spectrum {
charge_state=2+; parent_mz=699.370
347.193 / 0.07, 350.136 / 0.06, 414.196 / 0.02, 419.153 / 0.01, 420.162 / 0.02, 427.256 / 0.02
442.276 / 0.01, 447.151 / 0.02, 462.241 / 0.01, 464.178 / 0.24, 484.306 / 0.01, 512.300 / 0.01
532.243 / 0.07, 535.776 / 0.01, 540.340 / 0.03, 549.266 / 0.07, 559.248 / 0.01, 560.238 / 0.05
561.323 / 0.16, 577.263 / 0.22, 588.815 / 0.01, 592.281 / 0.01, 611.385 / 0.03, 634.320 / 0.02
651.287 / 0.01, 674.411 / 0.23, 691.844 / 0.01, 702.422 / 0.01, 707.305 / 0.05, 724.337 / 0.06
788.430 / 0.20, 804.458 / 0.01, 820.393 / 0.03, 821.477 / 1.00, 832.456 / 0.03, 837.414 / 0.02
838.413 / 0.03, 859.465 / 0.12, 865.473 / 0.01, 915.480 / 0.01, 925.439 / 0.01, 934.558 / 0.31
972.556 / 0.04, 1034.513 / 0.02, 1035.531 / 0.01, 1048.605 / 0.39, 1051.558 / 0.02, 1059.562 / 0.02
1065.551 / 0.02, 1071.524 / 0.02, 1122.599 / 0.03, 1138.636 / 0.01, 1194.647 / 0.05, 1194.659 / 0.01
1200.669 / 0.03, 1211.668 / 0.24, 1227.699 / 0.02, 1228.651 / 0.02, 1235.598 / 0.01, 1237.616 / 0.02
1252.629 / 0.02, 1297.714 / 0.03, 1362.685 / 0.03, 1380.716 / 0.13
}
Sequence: DAYNIFLK[hydroxyisobutyryl]AEK
P(correct): 90%
Modifications: hydroxyisobutyrylation on K8 | Backbone bonds with an ion: 7 of 10 | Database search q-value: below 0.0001 | Source protein: Leucine-rich PPR motif-containing protein, mitochondrial (Lrpprc, Q6PB66) | Organism: Mus musculus | Precursor neutral mass: 1396.725 Da | Residues the ladder does not order: D1-A2, A9-K11
Explained peaks:
mz,ion
347.193,y3
350.136,b3
447.151,b4-NH3
464.178,b4
549.266,a5
559.248,b5-H2O
560.238,b5-NH3
561.323,y4
577.263,b5
674.411,y5
707.305,b6-NH3
724.337,b6
804.458,y6-NH3
820.393,b7-NH3
821.477,y6
837.414,b7
934.558,y7
1034.513,b8-NH3
1048.605,y8
1051.558,b8
1194.647,y9-NH3
1211.668,y9

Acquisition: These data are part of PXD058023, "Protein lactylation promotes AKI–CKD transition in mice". Species: Mus musculus. Sample details: material: kidney. Peptides were generated by digestion with trypsin. The mass spectrometer used for acquisition was timsTOF Pro. Fragment peaks have been charge-reduced to 1+ wherever their charge could be determined.